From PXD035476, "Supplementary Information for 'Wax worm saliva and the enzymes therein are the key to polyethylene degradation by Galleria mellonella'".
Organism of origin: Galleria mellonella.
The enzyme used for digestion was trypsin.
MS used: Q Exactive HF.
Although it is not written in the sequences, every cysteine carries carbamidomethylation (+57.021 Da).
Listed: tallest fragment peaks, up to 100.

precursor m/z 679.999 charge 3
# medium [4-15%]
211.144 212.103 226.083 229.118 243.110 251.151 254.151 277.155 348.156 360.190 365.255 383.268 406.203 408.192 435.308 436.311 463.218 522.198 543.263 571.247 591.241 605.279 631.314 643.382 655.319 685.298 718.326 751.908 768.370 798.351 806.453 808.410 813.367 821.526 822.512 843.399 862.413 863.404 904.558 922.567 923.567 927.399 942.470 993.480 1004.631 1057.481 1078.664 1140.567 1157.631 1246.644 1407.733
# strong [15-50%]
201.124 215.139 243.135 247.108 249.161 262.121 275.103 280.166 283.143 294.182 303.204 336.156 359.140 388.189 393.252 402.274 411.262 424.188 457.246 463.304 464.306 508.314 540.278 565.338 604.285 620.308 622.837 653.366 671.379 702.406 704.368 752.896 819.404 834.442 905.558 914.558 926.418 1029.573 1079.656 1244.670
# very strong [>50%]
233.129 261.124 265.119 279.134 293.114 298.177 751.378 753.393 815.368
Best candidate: PVTLPYYFNQPNM[Oxidation]YFK
Certainty: 0.99
Formula: C99H136N20O25S
Matched intensity: 27%
From protein: Arylphorin (LOC113516268, Q24995)
Residues: 661-676
Observed mass: 2036.975 Da
Residues the ladder does not order: P1-T3, N9-Q10, F15-K16
Fragment assignments: y2-NH3 277.16; b3-H2O 280.17; y2 294.18; b3 298.18; internal-PNM[Oxidation] 359.14; a4 383.27; b4-H2O 393.25; y6 2+ 408.19; b4 411.26; internal-PYY 424.19; y3 457.25; b5 508.31; y4 604.29; a6 643.38; b6-H2O 653.37; b6 671.38; internal-PYYFN 685.30; y5 718.33; y6-CH4SO 751.38; y6-NH3 798.35; b7 834.44; y7-NH3 926.42; y8-CH4SO 993.48; y8 1057.48